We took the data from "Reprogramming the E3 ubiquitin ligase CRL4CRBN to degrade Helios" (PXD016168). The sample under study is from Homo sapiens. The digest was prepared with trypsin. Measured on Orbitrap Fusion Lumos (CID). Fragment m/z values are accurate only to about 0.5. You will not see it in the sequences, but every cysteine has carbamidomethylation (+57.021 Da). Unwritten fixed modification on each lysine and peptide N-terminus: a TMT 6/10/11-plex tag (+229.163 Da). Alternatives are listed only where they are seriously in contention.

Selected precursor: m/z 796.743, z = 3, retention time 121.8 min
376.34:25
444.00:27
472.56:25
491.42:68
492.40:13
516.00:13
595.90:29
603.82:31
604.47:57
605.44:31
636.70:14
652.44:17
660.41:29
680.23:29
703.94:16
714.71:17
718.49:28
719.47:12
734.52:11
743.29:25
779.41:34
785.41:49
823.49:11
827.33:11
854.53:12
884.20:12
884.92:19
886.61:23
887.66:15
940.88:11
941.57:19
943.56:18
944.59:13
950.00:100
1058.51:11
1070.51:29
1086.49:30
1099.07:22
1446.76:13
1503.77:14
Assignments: y1 +K = 376.34; y2 +D = 491.42; y3 +L = 604.47; y4 +N = 718.49; y6 +PA = 886.61; y6 2+ = 444.00; y7 +G = 943.56; y7 2+ = 472.56; y8 2+ +S = 516.00; b5 = 854.53; b6 +S = 941.57; b9 2+ +TND = 636.70; b10 2+ +S = 680.23; b15-H2O 2+ = 884.20; y2 13C = 492.40; y4 13C = 719.47; y6 13C = 887.66; y7 13C = 944.59
Top hit: IYSFNSTNDSSGPANLDK, 0.99
PTMs: only the fixed ones
Elemental formula: C98[13C]8H164N24[15N]2O36
Monoisotopic mass: 2387.2011 Da
Explained intensity: 43%
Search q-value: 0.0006
Protein's organism: Homo sapiens
Residues the ladder does not order: I1-N5, T7-D9, P13-A14